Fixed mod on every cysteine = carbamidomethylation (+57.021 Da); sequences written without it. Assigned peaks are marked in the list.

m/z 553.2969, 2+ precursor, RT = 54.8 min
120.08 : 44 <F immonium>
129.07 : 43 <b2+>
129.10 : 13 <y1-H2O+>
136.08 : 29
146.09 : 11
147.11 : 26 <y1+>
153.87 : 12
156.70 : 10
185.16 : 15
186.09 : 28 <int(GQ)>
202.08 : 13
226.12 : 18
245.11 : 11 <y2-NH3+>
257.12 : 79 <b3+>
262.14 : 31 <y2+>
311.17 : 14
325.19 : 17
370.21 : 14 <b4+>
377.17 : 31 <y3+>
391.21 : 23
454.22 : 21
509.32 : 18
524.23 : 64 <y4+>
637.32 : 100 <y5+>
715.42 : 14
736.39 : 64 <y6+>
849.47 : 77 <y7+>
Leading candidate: AGQLVIFDDK, 99%
Modified residues: none; Elemental formula: C50H80N12O16; Monoisotopic mass: 1104.5815 Da; Error: -2.1 ppm; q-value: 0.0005; Protein match: Alpha-mannosidase (AO090005001458, Q2UPY6); Location: 761-770; Taxon: Aspergillus oryzae; Measured neutral mass: 1104.579 Da

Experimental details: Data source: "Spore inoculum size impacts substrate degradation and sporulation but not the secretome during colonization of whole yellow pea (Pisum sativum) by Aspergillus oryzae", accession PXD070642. Species in the dataset: Lathyrus oleraceus and Aspergillus oryzae RIB40. Sample details: material: aqueous extract of colonized pea; time: 7 days; medium: whole yellow pea (solid-state fermentation). Cleavage enzyme: trypsin. Acquired on Orbitrap Exploris 480.